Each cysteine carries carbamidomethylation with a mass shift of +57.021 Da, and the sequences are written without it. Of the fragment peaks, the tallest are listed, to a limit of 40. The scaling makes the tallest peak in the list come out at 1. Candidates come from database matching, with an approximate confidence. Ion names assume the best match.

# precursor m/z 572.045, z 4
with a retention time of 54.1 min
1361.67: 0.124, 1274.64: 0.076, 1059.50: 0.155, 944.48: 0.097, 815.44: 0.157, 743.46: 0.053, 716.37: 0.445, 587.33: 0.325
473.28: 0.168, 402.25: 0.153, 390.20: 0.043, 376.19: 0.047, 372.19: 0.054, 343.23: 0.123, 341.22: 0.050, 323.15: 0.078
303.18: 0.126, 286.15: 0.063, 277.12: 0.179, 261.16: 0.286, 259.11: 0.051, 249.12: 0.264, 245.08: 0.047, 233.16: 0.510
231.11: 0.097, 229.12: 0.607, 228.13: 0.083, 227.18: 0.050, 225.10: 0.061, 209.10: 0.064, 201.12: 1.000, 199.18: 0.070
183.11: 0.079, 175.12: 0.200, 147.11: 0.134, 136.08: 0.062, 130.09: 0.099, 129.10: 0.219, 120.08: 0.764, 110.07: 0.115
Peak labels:
a2: 201.12
imm. F: 120.08
b2: 229.12
int(FL-CO): 233.16
y6: 716.37
y5: 587.33
int(FL): 261.16
int(EF-CO): 249.12
y1: 175.12
int(EF): 277.12
y4: 473.28
y7: 815.44
y9: 1059.50
y3: 402.25
y2: 303.18
y12: 1361.67
imm. H: 110.07
y8: 944.48
int(LN): 228.13
int(NAH): 323.15
y11: 1274.64
int(LL-CO): 199.18
int(AH): 209.10
y2-NH3: 286.15
int(HS): 225.10
int(EFL-H2O): 372.19
int(EF-H2O): 259.11
int(LLN): 341.22
int(LL): 227.18
int(DE): 245.08
b3: 376.19
int(EFL): 390.20
Possible peptides:
  VEFLLNAHSSKDEVQ(deam)NAVQR - confident, 98%
Modified residues: deamidation on Q15
Calculated monoisotopic mass: 2284.1448 Da
Explained intensity: 88%
Protein match: Collagen alpha-3(VI) chain (COL6A3, P12111)
Residues: 1282-1301

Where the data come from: The sample originates from Homo sapiens. Cleavage enzyme: trypsin. How were the ions fragmented? By HCD.